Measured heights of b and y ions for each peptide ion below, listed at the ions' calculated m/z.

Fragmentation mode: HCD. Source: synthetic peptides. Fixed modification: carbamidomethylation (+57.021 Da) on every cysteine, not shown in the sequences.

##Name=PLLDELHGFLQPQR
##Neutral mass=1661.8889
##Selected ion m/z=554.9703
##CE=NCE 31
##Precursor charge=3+
175.119 ... 27 = y1
200.619 ... 7 = y3^2
211.144 ... 73 = b2
324.228 ... 5 = b3
400.230 ... 58 = y3
409.724 ... 22 = b7^2
438.235 ... 9 = b8^2
491.764 ... 67 = y8^2
511.769 ... 6 = b9^2
528.289 ... 26 = y4
548.307 ... 17 = y9^2
568.298 ... 11 = b5
612.828 ... 9 = y10^2
632.340 ... 15 = b11^2
641.373 ... 38 = y5
670.341 ... 27 = y11^2
681.382 ... 21 = b6
726.883 ... 100 = y12^2
783.425 ... 13 = y13^2
788.441 ... 19 = y6
845.463 ... 91 = y7
982.522 ... 23 = y8
1135.615 ... 5 = b10
1339.675 ... 10 = y11

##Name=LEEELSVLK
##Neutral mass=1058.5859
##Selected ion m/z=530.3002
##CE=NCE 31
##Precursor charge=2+
147.113 ... 43 = y1
243.134 ... 79 = b2
260.197 ... 31 = y2
359.265 ... 13 = y3
372.177 ... 12 = b3
446.297 ... 39 = y4
501.219 ... 2 = b4
559.381 ... 21 = y5
688.424 ... 21 = y6
800.404 ... 1 = b7
817.467 ... 100 = y7
946.509 ... 52 = y8

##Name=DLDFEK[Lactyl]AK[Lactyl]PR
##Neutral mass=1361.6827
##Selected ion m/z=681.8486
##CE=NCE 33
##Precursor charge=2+
175.119 ... 81 = y1
229.118 ... 62 = b2
272.172 ... 95 = y2
344.145 ... 60 = b3
372.224 ... 9 = y5^2
472.288 ... 56 = y3
510.280 ... 10 = y7^2
543.325 ... 93 = y4
620.256 ... 6 = b5
743.441 ... 90 = y5
872.484 ... 100 = y6
1019.552 ... 59 = y7
1134.579 ... 71 = y8

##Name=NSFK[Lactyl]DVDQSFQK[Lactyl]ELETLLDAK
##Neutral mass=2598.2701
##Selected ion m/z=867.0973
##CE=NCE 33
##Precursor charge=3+
147.113 ... 76 = y1
202.082 ... 42 = b2
218.150 ... 93 = y2
333.177 ... 90 = y3
349.151 ... 43 = b3
446.261 ... 54 = y4
549.267 ... 34 = b4
559.345 ... 30 = y5
660.393 ... 65 = y6
664.294 ... 49 = b5
763.362 ... 27 = b6
789.435 ... 69 = y7
902.519 ... 94 = y8
1031.562 ... 100 = y9
1093.480 ... 34 = b9
1231.678 ... 60 = y10

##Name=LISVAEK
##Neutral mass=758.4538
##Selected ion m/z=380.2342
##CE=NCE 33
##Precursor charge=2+
147.113 ... 40 = y1
227.175 ... 16 = b2
276.155 ... 38 = y2
314.207 ... 2 = b3
347.193 ... 78 = y3
446.261 ... 17 = y4
533.293 ... 100 = y5
646.377 ... 32 = y6

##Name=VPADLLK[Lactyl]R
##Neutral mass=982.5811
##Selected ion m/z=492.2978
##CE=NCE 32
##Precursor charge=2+
175.119 ... 13 = y1
197.128 ... 11 = b2
268.166 ... 2 = b3
301.205 ... 1 = y4^2
375.235 ... 12 = y2
383.193 ... 4 = b4
442.764 ... 100 = y7^2
488.319 ... 19 = y3
496.277 ... 1 = b5
601.403 ... 14 = y4
716.430 ... 32 = y5
787.467 ... 43 = y6
809.477 ... 1 = b7
884.520 ... 20 = y7

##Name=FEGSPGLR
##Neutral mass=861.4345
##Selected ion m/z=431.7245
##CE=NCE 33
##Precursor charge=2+
175.119 ... 27 = y1
221.642 ... 5 = y4^2
265.158 ... 1 = y5^2
277.118 ... 14 = b2
288.203 ... 5 = y2
334.140 ... 3 = b3
345.224 ... 4 = y3
442.277 ... 29 = y4
529.309 ... 5 = y5
586.331 ... 100 = y6
715.373 ... 33 = y7

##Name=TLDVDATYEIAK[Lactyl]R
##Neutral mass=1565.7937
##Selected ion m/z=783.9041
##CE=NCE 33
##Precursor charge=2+
175.119 ... 89 = y1
215.139 ... 59 = b2
330.166 ... 100 = b3
375.235 ... 17 = y2
446.272 ... 17 = y3
559.356 ... 14 = y4
688.399 ... 10 = y5
851.462 ... 19 = y6
952.510 ... 19 = y7
1023.547 ... 12 = y8
1138.574 ... 14 = y9

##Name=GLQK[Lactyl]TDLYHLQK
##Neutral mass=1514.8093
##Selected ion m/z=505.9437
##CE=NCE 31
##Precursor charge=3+
138.089 ... 2 = y2^2
147.113 ... 100 = y1
171.113 ... 98 = b2
263.161 ... 11 = y4^2
275.171 ... 22 = y2
299.171 ... 14 = b3
344.692 ... 4 = y5^2
388.255 ... 46 = y3
401.235 ... 28 = y6^2
458.748 ... 14 = y7^2
499.287 ... 9 = b4
509.272 ... 23 = y8^2
525.314 ... 52 = y4
564.788 ... 2 = b9^2
609.330 ... 34 = y9^2
621.330 ... 1 = b10^2
673.359 ... 13 = y10^2
688.378 ... 32 = y5
715.362 ... 3 = b6
801.462 ... 27 = y6
916.489 ... 29 = y7
1017.536 ... 24 = y8
1217.652 ... 2 = y9

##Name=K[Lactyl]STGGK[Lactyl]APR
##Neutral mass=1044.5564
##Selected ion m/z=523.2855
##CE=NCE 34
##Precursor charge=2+
175.119 ... 8 = y1
272.172 ... 12 = y2
288.155 ... 19 = b2
329.188 ... 2 = y6^2
343.209 ... 10 = y3
379.711 ... 3 = y7^2
389.203 ... 11 = b3
503.246 ... 2 = b5
543.325 ... 4 = y4
600.346 ... 13 = y5
657.368 ... 44 = y6
758.416 ... 100 = y7
845.448 ... 76 = y8

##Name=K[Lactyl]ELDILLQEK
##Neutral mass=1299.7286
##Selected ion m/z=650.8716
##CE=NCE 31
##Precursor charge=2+
147.113 ... 34 = y1
276.155 ... 37 = y2
330.166 ... 100 = b2
404.214 ... 51 = y3
443.250 ... 37 = b3
517.298 ... 47 = y4
550.814 ... 1 = y9^2
558.277 ... 20 = b4
630.382 ... 35 = y5
671.361 ... 21 = b5
743.466 ... 45 = y6
784.445 ... 12 = b6
858.493 ... 50 = y7
897.529 ... 1 = b7
971.577 ... 97 = y8
1025.588 ... 1 = b8
1100.620 ... 41 = y9

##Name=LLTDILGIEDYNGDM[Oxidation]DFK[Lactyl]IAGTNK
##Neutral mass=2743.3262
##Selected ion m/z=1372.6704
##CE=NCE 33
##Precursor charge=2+
147.113 ... 20 = y1
227.175 ... 37 = b2
261.156 ... 25 = y2
362.203 ... 16 = y3
419.225 ... 47 = y4
443.250 ... 100 = b4
490.262 ... 43 = y5
556.334 ... 37 = b5
603.346 ... 33 = y6
726.440 ... 35 = b7
950.531 ... 18 = y8